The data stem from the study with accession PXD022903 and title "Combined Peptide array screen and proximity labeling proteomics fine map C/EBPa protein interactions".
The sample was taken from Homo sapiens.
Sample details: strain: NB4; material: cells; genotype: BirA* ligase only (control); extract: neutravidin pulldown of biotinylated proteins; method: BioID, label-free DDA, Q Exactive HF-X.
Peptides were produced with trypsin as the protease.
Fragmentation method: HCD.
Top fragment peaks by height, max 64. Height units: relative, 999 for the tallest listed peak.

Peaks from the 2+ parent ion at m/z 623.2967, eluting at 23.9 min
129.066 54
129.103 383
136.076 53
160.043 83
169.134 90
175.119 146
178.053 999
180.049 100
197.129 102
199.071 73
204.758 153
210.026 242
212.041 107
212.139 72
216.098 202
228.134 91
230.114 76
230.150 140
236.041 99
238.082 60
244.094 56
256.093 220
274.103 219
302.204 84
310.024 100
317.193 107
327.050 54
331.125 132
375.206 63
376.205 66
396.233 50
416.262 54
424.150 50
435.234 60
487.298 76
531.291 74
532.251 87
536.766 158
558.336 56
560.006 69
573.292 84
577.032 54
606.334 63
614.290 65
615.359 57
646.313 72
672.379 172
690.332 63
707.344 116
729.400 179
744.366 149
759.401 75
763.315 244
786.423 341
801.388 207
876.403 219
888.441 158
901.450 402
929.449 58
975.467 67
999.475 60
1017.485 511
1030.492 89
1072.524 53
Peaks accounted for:
m/z 175.119: y1
m/z 317.193: y3
m/z 416.262: y4
m/z 487.298: y5
m/z 558.336: y6
m/z 615.359: y7
m/z 672.379: y8
m/z 729.400: y9
m/z 786.423: y10
m/z 901.450: y11
m/z 274.103: b3
m/z 199.071: b2-H2O
m/z 256.093: b3-H2O
m/z 614.290: precursor-H2O++
m/z 216.098: internal-SGA
m/z 244.094: internal-GAD
m/z 331.125: internal-SGAD
Match: [+42.0106]-SSGADGGGGAAVAAR
Match confidence: 99%
Mods: acetylation on the N-terminus; Elemental formula: C48H80N18O21; Theoretical neutral mass: 1244.5745 Da; Mass error: +3.5 ppm; Matched intensity: 29%; Cleavages seen: 11 of 14; Source protein: EEF1A lysine methyltransferase 2 (EEF1AKMT2, Q5JPI9); Species: Homo sapiens; Residues the ladder does not order: S1-G3